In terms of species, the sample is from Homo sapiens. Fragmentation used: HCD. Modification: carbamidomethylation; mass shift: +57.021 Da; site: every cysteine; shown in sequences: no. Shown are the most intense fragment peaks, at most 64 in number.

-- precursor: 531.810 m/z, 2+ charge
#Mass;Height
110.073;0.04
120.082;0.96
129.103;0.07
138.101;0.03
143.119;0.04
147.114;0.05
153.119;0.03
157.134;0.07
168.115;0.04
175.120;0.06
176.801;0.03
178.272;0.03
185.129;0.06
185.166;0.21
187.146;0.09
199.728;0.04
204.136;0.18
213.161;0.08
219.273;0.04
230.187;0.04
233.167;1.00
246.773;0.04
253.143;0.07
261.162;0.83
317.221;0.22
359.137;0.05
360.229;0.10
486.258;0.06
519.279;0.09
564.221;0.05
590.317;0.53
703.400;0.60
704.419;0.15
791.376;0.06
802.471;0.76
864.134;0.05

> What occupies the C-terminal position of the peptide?
Lysine, K.

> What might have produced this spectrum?
1. FLVLASDLGK (confidence 90%)

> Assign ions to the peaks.
120.08 [Imm-F], 129.10 [y1-H2O], 147.11 [y1], 157.13 [internal LA-CO], 185.13 [internal LA], 185.17 [internal LV-CO], 204.14 [y2], 213.16 [internal LV], 233.17 [a2], 261.16 [b2], 317.22 [y3], 360.23 [b3], 519.28 [y5], 590.32 [y6], 703.40 [y7], 802.47 [y8]

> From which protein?
Non-structural maintenance of chromosomes element 4 homolog A (NSMCE4A, Q9NXX6), residues 136 to 145.

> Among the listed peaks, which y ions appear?
y1, y2, y3, y5, y6, y7 and y8.

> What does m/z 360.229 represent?
mz=360.229; ion=b3; description=the first 3 residues (FLV), charge 1+